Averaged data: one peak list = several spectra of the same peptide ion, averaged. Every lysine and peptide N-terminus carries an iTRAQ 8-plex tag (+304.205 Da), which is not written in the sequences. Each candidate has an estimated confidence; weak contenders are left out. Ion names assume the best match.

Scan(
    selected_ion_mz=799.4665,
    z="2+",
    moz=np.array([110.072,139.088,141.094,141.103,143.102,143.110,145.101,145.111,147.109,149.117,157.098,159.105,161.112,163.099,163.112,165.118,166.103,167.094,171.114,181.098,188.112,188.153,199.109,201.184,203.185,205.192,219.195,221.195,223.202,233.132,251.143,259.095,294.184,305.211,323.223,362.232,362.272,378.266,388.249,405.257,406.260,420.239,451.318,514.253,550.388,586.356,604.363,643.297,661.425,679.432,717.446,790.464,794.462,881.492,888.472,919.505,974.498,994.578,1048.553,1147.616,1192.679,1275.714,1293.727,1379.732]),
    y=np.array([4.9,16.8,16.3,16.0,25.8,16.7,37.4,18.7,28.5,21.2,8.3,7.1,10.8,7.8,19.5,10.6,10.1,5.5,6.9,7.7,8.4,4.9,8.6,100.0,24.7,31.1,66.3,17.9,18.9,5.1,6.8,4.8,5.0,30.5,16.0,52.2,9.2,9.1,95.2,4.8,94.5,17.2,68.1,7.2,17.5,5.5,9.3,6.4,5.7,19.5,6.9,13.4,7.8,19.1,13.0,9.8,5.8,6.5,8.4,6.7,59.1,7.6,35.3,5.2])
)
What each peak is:
| m/z | ion |
|---|---|
| 451.32 | y1 |
| 550.39 | y2 |
| 679.43 | y3 |
| 794.46 | y4 |
| 881.49 | y5 |
| 994.58 | y6 |
| 1192.68 | y8 |
| 406.26 | b1 |
| 604.36 | b3 |
| 717.45 | b4 |
| 919.51 | b6 |
| 1048.55 | b7 |
| 1147.62 | b8 |
| 661.43 | y3-H2O |
| 586.36 | b3-H2O |
| 378.27 | a1 |
| 790.46 | precursor-H2O++ |
| 514.25 | int. PTISD |
| 643.30 | int. PTISDE |
| 305.21 | tag ion |
What it could be:
1) TPTISDEVK 0.99
Modifications: only the fixed ones
Chemical formula: C56[13C]14H120N16[15N]2O23
Share of listed intensity explained: 32%
Protein match: Outer membrane lipoprotein Blc (blc, P0A901)
Location: 144-152
Species: Escherichia coli
Order not fixed by the main ion series: P2-T3

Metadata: In terms of species, the sample is from Escherichia coli. Tandem mass spectra were obtained by HCD.